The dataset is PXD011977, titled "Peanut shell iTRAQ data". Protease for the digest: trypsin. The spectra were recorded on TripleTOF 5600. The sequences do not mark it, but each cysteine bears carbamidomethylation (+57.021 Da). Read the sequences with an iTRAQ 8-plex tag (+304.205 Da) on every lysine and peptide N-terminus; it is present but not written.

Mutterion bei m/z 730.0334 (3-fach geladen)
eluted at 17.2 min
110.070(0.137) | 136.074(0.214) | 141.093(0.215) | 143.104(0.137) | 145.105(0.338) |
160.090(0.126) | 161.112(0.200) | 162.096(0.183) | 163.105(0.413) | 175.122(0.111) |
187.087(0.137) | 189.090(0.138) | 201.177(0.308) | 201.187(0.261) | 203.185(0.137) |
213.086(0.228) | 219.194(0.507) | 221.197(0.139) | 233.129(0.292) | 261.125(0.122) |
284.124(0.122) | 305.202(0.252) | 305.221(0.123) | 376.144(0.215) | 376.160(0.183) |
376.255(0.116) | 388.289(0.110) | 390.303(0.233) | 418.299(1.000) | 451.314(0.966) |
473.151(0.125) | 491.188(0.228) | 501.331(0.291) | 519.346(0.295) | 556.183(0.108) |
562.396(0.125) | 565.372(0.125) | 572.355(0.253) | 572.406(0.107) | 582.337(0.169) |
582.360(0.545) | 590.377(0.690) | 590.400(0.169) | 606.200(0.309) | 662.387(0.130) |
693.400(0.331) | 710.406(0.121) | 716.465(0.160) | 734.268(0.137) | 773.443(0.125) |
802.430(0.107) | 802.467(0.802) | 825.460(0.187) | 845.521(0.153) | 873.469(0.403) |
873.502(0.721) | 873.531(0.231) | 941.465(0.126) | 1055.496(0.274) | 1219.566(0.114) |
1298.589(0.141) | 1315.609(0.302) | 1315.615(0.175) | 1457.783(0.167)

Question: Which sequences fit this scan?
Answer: ITAPDAPYDDDQMK, 99%

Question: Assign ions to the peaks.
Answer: immonium Y 136.074 | int PD 213.086 | int PY-CO 233.129 | int PY 261.125 | int APD 284.124 | a_1 390.303 | b_1 418.299 | y_1 451.314 | b_2-H2O 501.331 | b_2 519.346 | a_3 562.396 | y_2 582.360 | b_3 590.377 | y_3-NH3 693.400 | y_3 710.406 | int PYDDDQ 734.268 | b_5 802.467 | y_4 825.460 | b_6 873.502 | y_6 1055.496 | y_8-NH3 1298.589 | y_8 1315.615

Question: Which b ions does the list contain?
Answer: b1, b2, b3, b5 and b6.

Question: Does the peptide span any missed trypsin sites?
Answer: Zero missed sites.